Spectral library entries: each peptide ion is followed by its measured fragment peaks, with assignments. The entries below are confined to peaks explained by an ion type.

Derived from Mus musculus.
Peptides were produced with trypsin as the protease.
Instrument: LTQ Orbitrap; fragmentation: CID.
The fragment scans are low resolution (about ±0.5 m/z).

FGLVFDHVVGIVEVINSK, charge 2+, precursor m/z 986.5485
461.36;16.92 <y4>
560.28;13.07 <y5>
689.54;23.06 <y6>
690.51;11.92 <y6 M+1>
778.74;19.55 <y14++>
788.58;47.30 <y7>
789.62;16.48 <y7 M+1>
816.57;32.77 <b7>
828.24;20.20 <y15++>
887.47;12.36 <a8>
915.61;63.04 <b8>
958.67;84.81 <y9>
959.72;50.16 <y9 M+1>
977.72;29.99 <parent-H2O++>
1014.69;50.39 <b9>
1015.63;30.23 <b9 M+1>
1057.69;100.00 <y10>
1058.72;44.79 <y10 M+1>
1071.65;17.98 <b10>
1156.77;36.20 <y11>
1157.70;32.48 <y11 M+1>
1184.73;40.37 <b11>
1185.83;37.22 <b11 M+1>
1283.75;28.90 <b12>
1284.74;26.51 <b12 M+1>
1293.75;37.26 <y12>
1294.80;31.68 <y12 M+1>
1408.94;16.99 <y13>
1409.85;14.18 <y13 M+1>
1412.86;22.81 <b13>
1413.82;20.46 <b13 M+1>
1511.89;26.82 <b14>
1512.87;26.00 <b14 M+1>
1555.94;19.96 <y14>
1556.91;17.05 <y14 M+1>
1624.86;19.34 <b15>
1625.98;19.95 <b15 M+1>
Conf.: firm, 99%

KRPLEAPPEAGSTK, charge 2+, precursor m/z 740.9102
285.35;8.21 <b2>
445.40;8.04 <b8++ or y5-H2O>
463.35;25.49 <y5>
545.35;8.60 <b10++>
550.32;23.68 <y11++>
607.46;5.64 <b5-NH3>
624.43;30.57 <b5>
625.61;9.99 <b5 M+1>
676.95;67.68 <y13++>
678.31;14.29 <b6-NH3>
679.42;5.78 <b6-NH3 M+1>
695.46;40.23 <b6>
696.49;16.43 <b6 M+1>
731.84;100.00 <parent-H2O++>
786.54;42.38 <y8>
857.46;27.17 <y9>
1018.68;40.45 <b9>
1019.67;7.54 <b9 M+1>
1089.75;5.94 <b10>
1146.83;6.63 <b11>
1196.63;48.83 <y12>
1197.74;13.85 <y12 M+1>
1215.74;9.28 <b12-H2O>
1233.69;6.74 <b12>
Conf.: firm, 99%